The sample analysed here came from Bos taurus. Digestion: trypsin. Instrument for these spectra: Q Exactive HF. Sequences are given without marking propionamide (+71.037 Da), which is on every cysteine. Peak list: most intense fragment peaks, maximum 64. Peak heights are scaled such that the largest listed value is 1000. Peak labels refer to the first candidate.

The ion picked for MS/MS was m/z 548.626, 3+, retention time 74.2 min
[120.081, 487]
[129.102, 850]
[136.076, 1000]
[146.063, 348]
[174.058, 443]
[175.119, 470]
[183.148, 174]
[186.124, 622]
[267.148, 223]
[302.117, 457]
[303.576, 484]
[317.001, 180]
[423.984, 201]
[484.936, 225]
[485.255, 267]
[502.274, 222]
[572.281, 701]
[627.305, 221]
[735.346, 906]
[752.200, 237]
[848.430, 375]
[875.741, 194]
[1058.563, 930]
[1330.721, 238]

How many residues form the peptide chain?
13 amino acid residues.

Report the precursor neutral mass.
Evaluating 3 × (m/z − 1.00728) gives 1642.856 Da.

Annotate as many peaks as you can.
136.076 = immonium Y, 1058.563 = y8+, 735.346 = y5+, 572.281 = y4+, 186.124 = internal GK, 120.081 = immonium F, 175.119 = y1+, 302.117 = b2+, 174.058 = b1+, 848.430 = y6+, 146.063 = a1+, 485.255 = y3+

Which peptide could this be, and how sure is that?
1. [+42.0106]-MQVGKPILYSYFR (confident)

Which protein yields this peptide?
maleylacetoacetate isomerase (GSTZ1, A0A3Q1MF01), residues 1 to 13.

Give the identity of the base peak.
That's immonium Y at m/z 136.076, in other words the immonium ion of tyrosine.

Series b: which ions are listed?
b1 and b2.

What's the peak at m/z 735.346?
What appears at m/z 735.346 is y5+, namely the last 5 residues (YSYFR), charge 1+.